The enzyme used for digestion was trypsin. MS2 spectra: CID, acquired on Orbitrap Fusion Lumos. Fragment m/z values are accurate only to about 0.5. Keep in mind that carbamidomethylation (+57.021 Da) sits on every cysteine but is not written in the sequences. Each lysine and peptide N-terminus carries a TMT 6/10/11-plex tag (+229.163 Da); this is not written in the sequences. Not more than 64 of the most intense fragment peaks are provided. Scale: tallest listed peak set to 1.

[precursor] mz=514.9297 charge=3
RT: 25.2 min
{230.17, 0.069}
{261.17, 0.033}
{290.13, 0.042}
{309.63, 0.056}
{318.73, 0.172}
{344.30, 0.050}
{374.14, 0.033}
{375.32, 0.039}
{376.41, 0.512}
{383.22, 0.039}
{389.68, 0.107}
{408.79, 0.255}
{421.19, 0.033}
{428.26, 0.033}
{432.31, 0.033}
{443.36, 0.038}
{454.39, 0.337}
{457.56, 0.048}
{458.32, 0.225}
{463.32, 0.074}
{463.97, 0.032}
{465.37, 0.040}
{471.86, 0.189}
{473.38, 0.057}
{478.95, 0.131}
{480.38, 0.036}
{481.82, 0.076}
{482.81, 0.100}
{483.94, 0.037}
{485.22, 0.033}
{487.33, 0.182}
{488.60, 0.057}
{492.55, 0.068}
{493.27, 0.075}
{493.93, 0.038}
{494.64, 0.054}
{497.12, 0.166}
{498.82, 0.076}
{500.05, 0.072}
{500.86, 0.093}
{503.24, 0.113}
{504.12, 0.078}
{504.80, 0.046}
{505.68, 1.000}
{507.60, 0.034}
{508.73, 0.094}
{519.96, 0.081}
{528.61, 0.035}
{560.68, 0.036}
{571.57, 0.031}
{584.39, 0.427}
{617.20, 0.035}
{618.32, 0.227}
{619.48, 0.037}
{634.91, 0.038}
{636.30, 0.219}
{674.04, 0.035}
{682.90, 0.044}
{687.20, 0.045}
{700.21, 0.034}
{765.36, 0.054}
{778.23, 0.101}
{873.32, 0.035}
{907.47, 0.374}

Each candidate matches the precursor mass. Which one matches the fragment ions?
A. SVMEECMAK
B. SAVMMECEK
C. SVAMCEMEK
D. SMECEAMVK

C

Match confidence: confident, 99%
Annotation: 318.73: y3^2 | 376.41: y1 | 383.22: y4^2 | 389.68: b5^2 | 454.39: b6^2 | 463.32: y5^2 | 487.33: b3 | 505.68: y2 | 519.96: b7^2 or y6-H2O^2 | 584.39: b8^2 | 618.32: b4 | 619.48: b4+i | 636.30: y3 | 765.36: y4 | 778.23: b5 | 907.47: b6